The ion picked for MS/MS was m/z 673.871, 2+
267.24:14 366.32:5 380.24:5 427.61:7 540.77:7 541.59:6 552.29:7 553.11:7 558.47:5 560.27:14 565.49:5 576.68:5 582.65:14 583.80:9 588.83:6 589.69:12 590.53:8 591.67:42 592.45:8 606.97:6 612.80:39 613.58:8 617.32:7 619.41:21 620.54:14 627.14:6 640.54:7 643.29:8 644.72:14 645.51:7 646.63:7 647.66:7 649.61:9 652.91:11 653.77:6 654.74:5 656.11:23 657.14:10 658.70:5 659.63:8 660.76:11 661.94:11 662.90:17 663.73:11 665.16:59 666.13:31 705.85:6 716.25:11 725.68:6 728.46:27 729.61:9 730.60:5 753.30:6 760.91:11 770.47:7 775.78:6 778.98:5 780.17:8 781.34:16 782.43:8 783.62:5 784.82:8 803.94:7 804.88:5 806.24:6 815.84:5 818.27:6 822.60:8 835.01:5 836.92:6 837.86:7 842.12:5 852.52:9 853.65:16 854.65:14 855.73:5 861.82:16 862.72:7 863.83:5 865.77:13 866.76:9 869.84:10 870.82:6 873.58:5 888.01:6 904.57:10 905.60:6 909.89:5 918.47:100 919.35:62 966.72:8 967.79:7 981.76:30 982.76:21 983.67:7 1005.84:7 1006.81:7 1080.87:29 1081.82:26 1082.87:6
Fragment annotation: 267.24 -> y2 +TF, 366.32 -> y3 +V, 619.41 -> y6 +PGV, 904.57 -> y8 +ER, 728.46 -> b6, 981.76 -> b9 +PGV, 591.67 -> b11++ +VT, 665.16 -> prec-H2O++, 729.61 -> b6 iso1, 905.60 -> y8 iso1, 982.76 -> b9 iso1
Peptide call: IDLTERPGVVTF
Chance of being right: 99%
Modifications: none; Monoisotopic mass: 1345.7242 Da; Matched intensity: 20%; Cleavages seen: 5 of 11; From protein: p-coumaroyl shikimate/quinate 3'-hydroxylase (C3'H1-2, D8SCG3); Residues: 494-505; Taxon: Selaginella moellendorffii; Termini: one end was not made by the enzyme

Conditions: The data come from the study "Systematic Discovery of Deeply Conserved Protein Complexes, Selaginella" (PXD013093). Biological source: Selaginella moellendorffii. Experimental condition: run type: fraction series; material: green tissue; extract: native protein extract, size exclusion chromatography; fraction: SEC fraction 06. Cleavage enzyme: trypsin. Analysis was carried out on Orbitrap Fusion Lumos. Fragments were measured at unit resolution, so match them within 0.5 m/z.